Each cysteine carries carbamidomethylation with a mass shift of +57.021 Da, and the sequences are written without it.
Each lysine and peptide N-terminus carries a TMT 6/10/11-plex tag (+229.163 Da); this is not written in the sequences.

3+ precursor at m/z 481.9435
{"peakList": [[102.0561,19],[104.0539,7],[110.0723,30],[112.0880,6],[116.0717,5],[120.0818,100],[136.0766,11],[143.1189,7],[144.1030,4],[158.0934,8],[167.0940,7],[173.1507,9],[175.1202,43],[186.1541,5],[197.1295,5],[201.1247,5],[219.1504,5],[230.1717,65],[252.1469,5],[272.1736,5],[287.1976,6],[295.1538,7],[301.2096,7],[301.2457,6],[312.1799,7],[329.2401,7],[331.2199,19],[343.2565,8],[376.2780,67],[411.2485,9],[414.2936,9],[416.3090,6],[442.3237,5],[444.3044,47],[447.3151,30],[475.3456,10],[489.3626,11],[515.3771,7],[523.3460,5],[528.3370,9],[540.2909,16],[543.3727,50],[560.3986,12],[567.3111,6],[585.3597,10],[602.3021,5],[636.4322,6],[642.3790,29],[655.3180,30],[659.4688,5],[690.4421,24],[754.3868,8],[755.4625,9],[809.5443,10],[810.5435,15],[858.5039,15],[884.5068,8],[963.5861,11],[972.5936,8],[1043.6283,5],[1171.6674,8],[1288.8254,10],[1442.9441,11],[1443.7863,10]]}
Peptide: TLVFVDEVHR
Certainty: near certain
Molecular formula: C63[13C]4H107N16[15N]O18
Theoretical neutral mass: 1442.8085 Da
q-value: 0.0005
Species: Cupriavidus necator
Precursor neutral mass: 1442.809 Da
Stretches of unproven order: none
Peak labels: 102.0561 -> imm(E), 110.0723 -> imm(H), 112.0880 -> imm(R-NH3), 120.0818 -> imm(F), 158.0934 -> y1-NH3, 175.1202 -> y1, 230.1717 -> whole tag, 295.1538 -> y2-NH3, 312.1799 -> y2, 331.2199 -> b1, 411.2485 -> y3, 416.3090 -> a2, 444.3044 -> b2, 515.3771 -> a3, 540.2909 -> y4, 543.3727 -> b3, 655.3180 -> y5, 690.4421 -> b4, 754.3868 -> y6

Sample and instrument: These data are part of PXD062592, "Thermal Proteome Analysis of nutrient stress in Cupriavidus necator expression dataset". Sample species: Cupriavidus necator H16. Sample details: strain: H16; material: cells. The proteins had been digested by trypsin. The measurements were made on Q Exactive. Multiply charged fragments may be listed at their singly charged m/z, since the data were charge-deconvoluted.